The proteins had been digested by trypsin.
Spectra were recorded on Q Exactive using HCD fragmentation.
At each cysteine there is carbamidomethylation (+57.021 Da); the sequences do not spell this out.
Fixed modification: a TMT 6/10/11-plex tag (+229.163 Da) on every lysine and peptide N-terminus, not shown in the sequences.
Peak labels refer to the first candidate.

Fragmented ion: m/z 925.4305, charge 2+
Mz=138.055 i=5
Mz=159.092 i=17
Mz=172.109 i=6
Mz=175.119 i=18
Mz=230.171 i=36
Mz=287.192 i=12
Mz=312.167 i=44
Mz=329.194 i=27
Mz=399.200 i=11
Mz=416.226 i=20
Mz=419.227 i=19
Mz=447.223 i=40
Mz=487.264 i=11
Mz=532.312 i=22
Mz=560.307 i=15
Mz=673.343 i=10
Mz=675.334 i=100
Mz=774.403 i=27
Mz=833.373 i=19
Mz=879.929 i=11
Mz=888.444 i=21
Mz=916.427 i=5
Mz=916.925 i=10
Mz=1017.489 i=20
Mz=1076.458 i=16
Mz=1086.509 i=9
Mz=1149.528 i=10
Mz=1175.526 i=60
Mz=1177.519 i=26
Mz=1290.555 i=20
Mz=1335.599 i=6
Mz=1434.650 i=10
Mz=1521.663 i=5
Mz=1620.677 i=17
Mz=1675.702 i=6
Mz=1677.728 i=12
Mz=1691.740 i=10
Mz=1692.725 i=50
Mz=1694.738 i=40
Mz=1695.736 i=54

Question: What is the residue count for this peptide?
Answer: 14 residues long.

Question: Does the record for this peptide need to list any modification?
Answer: None to report.

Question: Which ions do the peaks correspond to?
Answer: 175.119 y(1), 329.194 y(3), 416.226 y(4), 487.264 y(5), 673.343 y(6), 833.373 y(7), 1076.458 y(9), 1175.526 y(10), 1290.555 y(11), 287.192 b(1), 447.223 b(2), 560.307 b(3), 675.334 b(4), 774.403 b(5), 888.444 b(6), 1017.489 b(7), 1177.519 b(8), 1521.663 b(11), 312.167 y(3)-17, 399.200 y(4)-17, 419.227 a(2), 532.312 a(3), 1149.528 a(8), 916.427 precursor-18^2, 916.925 precursor-17^2, 159.092 imm. W, 230.171 cleaved tag

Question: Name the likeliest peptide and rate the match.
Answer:
* GCIDVNECWASPGR [99%]

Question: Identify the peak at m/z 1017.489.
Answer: That's b(7) at m/z 1017.489, in other words the first 7 residues (GCIDVNE), charge 1+.

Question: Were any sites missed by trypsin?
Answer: No missed cleavages.